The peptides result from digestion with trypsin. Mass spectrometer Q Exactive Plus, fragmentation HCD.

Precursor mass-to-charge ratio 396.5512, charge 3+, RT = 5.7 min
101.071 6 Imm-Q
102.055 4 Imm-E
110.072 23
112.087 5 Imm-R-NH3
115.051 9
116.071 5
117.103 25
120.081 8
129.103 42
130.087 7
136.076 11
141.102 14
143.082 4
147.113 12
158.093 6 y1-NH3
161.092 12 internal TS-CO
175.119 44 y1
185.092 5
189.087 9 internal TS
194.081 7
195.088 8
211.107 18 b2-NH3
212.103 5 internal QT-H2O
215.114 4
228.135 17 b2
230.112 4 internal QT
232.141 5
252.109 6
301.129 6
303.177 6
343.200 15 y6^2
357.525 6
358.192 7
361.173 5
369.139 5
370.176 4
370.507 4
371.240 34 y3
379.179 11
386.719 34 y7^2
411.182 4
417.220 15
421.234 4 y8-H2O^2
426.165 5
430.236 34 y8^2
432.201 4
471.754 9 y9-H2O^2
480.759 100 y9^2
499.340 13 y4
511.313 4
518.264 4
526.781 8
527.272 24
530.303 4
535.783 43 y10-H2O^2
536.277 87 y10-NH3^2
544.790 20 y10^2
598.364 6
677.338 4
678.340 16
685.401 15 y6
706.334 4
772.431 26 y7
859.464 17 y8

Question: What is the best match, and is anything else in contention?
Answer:
1. VQTSSGEKPVR	99%